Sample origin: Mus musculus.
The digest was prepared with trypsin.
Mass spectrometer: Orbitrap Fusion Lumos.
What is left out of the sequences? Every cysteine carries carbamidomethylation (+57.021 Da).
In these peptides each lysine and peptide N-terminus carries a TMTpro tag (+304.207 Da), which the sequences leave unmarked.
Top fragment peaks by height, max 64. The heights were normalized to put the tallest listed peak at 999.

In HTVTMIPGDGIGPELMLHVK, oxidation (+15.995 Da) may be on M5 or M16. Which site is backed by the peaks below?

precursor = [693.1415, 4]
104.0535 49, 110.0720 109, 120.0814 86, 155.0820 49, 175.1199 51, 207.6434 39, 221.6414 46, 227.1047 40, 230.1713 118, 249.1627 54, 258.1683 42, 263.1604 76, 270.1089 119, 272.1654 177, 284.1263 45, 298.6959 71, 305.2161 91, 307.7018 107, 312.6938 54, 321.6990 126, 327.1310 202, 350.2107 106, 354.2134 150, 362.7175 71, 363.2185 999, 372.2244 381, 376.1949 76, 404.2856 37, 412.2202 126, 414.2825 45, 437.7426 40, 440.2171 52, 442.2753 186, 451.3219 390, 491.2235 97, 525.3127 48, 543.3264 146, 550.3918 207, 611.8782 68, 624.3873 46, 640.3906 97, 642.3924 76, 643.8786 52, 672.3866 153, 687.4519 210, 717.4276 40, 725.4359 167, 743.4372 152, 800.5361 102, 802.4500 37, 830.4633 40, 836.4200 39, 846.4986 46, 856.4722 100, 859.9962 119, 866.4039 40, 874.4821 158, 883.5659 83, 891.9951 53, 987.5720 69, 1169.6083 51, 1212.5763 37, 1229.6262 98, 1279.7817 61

It sits on M16: HTVTMIPGDGIGPELM(ox)LHVK. Fits M16, not M5: y9++ at 672.3866, b5 at 874.4821 and b6 at 987.5720.

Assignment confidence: 0.99
Assigned peaks: y1 (451.3219), y2 (550.3918), y3 (687.4519), y4 (800.5361), y8++ (643.8786), y9++ (672.3866), y14++ (891.9951), b1 (442.2753), b1++ (221.6414), b2 (543.3264), b2++ (272.1654), b3 (642.3924), b3++ (321.6990), b4 (743.4372), b4++ (372.2244), b5 (874.4821), b5++ (437.7426), b6 (987.5720), y8-CH4SO++ (611.8782), y9-CH4SO (1279.7817), y9-CH4SO++ (640.3906), y14-CH4SO++ (859.9962), b2-H2O (525.3127), b2-H2O++ (263.1604), b3-H2O (624.3873), b3-H2O++ (312.6938), b4-H2O (725.4359), b4-H2O++ (363.2185), b5-H2O (856.4722), a1 (414.2825), internal PG (155.0820), internal PE (227.1047), internal PGD (270.1089), internal GPE (284.1263), internal PGDG (327.1310), internal PGDGI (440.2171), imm(M) (104.0535), imm(H) (110.0720), tag ion (305.2161)